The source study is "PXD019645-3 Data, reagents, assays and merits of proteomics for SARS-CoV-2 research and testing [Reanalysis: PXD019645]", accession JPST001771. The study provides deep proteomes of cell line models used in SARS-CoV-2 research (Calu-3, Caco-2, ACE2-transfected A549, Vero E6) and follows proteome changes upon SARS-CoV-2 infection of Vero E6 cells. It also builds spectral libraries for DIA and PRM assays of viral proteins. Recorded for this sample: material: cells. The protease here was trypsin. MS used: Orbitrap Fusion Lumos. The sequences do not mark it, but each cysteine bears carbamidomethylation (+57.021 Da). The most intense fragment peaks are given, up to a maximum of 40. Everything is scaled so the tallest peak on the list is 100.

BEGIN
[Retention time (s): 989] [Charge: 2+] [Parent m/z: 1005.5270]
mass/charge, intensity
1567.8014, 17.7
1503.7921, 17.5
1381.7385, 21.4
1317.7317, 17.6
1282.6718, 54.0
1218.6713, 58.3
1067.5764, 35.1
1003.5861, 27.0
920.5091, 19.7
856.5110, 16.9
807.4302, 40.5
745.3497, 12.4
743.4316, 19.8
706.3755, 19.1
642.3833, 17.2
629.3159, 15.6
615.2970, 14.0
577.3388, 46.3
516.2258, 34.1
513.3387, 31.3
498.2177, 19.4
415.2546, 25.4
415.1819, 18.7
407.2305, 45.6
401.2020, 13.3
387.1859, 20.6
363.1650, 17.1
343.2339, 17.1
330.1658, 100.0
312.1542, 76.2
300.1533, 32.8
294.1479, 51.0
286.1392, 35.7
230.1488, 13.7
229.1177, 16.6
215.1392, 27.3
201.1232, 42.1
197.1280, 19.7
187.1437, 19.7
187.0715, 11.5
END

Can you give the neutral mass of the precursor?
It is 2009.039 Da, since (m/z − 1.00728) × 2 gives that value.

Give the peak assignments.
int. GE 187.0715, a2 187.1437, b2-H2O 197.1280, int. DI-CO 201.1232, b2 215.1392, int. DI 229.1177, y2-CH4SO 230.1488, int. DIG 286.1392, y2 294.1479, int. IGE 300.1533, b3-H2O 312.1542, b3 330.1658, y3-CH4SO 343.2339, int. SQF 363.1650, int. TDIG 387.1859, int. LTEG 401.2020, y3 407.2305, int. DIGE 415.1819, y5-CH4SO 513.3387, y5 577.3388, b6 629.3159, y6-CH4SO 642.3833, y6 706.3755, y7-CH4SO 743.4316, y7 807.4302, y8-CH4SO 856.5110, y8 920.5091, y9-CH4SO 1003.5861, y9 1067.5764, y11-CH4SO 1218.6713, y11 1282.6718, y12-CH4SO 1317.7317, y12 1381.7385, y14 1567.8014

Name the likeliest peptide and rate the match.
ITDIGEVSQFLTEGIIM(ox)K [0.99]

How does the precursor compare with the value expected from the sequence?
Theoretical m/z = 1005.5268, thus error = +0.2 ppm.